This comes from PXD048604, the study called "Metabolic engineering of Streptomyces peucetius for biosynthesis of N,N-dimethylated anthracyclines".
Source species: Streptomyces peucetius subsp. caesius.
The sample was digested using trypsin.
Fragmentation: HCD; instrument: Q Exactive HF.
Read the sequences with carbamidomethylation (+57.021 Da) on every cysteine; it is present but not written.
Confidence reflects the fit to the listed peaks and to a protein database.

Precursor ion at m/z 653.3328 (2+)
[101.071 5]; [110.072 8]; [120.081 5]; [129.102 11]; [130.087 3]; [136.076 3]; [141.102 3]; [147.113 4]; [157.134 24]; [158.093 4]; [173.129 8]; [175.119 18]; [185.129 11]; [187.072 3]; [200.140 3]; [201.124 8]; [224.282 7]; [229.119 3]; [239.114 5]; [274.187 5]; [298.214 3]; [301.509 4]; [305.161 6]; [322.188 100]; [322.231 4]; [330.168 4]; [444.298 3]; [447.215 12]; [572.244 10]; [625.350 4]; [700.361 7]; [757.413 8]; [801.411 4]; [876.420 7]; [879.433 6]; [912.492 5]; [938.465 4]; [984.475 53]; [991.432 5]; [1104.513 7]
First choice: AILDEGRGGDFR (good)
PTMs: none | Molecular formula: C55H88N18O19 | Error: +2.9 ppm | Bond coverage: 5 of 11 | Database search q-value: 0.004 | Neutral mass: 1304.651 Da | Stretches of unproven order: A1-I2, E5-D10
Fragment assignments: 175.119 -> y1, 322.188 -> y2, 447.215 -> y8²⁺, 185.129 -> b2, 298.214 -> b3, 984.475 -> b10, 158.093 -> y1-NH3, 305.161 -> y2-NH3, 991.432 -> y9-NH3, 1104.513 -> y10-NH3, 157.134 -> a2, 187.072 -> int(EG), 201.124 -> int(LD-CO), 229.119 -> int(LD), 120.081 -> imm(F)